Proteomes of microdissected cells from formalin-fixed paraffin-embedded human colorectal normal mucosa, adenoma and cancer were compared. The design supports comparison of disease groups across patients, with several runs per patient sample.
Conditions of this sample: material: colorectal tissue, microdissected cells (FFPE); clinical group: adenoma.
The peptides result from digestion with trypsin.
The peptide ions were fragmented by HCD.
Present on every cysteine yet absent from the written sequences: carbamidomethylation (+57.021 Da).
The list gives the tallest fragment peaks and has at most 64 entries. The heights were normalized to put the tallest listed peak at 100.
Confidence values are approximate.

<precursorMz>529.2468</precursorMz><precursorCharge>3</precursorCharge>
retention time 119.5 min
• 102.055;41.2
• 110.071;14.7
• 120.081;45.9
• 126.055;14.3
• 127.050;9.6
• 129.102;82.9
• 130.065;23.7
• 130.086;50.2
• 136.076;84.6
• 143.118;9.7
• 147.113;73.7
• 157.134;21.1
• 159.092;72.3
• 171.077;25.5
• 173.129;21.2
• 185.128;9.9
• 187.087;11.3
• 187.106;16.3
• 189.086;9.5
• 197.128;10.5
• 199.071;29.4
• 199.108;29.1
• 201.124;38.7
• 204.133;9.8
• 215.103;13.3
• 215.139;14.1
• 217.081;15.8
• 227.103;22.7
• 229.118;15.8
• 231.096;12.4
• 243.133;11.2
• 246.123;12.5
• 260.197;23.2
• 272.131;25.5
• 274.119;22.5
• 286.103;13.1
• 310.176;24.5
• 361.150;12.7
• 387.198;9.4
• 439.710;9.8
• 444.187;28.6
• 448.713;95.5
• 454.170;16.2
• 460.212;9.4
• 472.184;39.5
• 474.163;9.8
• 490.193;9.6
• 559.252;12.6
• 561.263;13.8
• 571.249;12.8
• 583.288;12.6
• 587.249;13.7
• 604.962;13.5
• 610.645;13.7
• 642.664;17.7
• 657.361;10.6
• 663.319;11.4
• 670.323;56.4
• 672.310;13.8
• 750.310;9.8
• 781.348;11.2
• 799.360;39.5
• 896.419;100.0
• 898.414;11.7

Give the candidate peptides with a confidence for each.
ESSWVTPESCLYK
Estimated confidence: 99%
Other contenders: none found

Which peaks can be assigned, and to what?
ion	m/z
y7	896.419
y7++	448.713
imm. Y	136.076
y1-H2O	129.102
y1	147.113
imm. W	159.092
y5	670.323
y1-NH3	130.086
a1	102.055
b4-H2O	472.184
y6	799.360
int. VT	201.124
b2-H2O	199.071
int. TP	199.108
y2	310.176
int. PE	227.103
int. SW	274.119
int. VT-CO	173.129
b2	217.081
int. PESCL	587.249
b3-H2O	286.103
b5-H2O	571.249
int. SSW	361.150
y4	583.288
int. SW-CO	246.123
y6-H2O	781.348
y7-H2O++	439.710
int. PESC	474.163
int. PESCLY	750.310
b4	490.193
a2	189.086

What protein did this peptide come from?
Ras GTPase-activating-like protein IQGAP2 (IQGAP2, Q13576), residues 619 to 631.

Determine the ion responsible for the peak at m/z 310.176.
That peak, m/z 310.176, is y2: the last 2 residues (YK), charge 1+.

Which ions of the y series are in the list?
y1, y2, y4, y5, y6 and y7.